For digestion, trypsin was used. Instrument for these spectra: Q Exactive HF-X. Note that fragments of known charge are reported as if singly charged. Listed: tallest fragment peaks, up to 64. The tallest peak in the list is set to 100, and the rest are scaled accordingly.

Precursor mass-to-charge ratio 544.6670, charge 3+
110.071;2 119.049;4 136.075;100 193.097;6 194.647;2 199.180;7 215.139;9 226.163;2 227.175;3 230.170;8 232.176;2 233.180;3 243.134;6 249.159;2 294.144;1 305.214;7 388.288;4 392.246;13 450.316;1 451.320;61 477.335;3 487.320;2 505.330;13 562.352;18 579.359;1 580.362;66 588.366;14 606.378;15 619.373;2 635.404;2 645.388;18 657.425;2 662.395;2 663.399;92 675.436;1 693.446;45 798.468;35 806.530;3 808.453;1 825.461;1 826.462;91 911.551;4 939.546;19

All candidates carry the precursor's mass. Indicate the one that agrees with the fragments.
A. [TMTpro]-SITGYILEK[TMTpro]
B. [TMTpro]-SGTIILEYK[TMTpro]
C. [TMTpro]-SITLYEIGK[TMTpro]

[TMTpro]-SITGYILEK[TMTpro], option A. Matching the b and y ions to the spectrum gives 11 for A, 4 for B and 5 for C.

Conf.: 0.99
Assignments: Imm-Y (136.075) | int IL-CO (199.180) | int IT (215.139) | y1²⁺ (226.163) | int IL (227.175) | int LE (243.134) | tag ion (305.214) | b1 (392.246) | y1 (451.320) | a2 (477.335) | b2-H2O (487.320) | b2 (505.330) | y2-H2O (562.352) | y2 (580.362) | b3-H2O (588.366) | b3 (606.378) | a4 (635.404) | b4-H2O (645.388) | b4 (663.399) | y3-H2O (675.436) | y3 (693.446) | a5 (798.468) | y4 (806.530) | b5-H2O (808.453) | b5 (826.462) | a6 (911.551) | b6 (939.546)